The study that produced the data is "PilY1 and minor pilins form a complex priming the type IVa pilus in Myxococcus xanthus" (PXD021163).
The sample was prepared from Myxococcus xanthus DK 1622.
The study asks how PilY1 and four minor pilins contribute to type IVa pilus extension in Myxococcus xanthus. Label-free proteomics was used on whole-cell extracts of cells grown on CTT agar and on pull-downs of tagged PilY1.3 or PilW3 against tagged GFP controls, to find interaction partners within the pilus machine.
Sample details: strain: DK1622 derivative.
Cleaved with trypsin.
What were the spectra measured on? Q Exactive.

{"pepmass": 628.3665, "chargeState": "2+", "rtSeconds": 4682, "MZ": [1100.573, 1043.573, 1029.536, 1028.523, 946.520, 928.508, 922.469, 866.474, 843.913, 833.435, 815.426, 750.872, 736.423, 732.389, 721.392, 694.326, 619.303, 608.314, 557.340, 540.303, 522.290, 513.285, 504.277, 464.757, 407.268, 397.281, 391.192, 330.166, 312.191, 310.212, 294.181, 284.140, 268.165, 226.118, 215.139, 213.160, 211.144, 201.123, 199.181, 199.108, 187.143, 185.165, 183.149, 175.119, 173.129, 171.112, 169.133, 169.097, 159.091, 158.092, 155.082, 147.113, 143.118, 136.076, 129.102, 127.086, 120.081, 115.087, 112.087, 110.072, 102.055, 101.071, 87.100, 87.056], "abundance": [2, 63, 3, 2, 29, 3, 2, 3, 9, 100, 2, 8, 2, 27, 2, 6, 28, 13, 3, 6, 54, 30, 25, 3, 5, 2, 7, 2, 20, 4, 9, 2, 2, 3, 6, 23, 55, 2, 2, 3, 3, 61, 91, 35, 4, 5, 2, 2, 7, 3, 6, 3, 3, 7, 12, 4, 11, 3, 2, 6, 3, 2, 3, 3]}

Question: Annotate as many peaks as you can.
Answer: 175.12 is y1 | 391.19 is y3 | 504.28 is y4 | 619.30 is y5 | 732.39 is y6 | 833.44 is y7 | 946.52 is y8 | 1043.57 is y9 | 522.29 is y9²⁺ | 213.16 is b2 | 310.21 is b3 | 158.09 is y1-NH3 | 815.43 is y7-H2O | 928.51 is y8-H2O | 464.76 is y8-H2O²⁺ | 513.29 is y9-H2O²⁺ | 185.17 is a2 | 183.15 is internal LP-CO | 187.14 is internal LT-CO | 211.14 is internal LP | 215.14 is internal LT | 294.18 is internal PLT-H2O | 312.19 is internal PLT | 330.17 is internal TLD | 540.30 is internal PLTLD | 112.09 is immonium R-NH3

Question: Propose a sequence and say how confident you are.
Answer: VLPLTLDITDR (firm)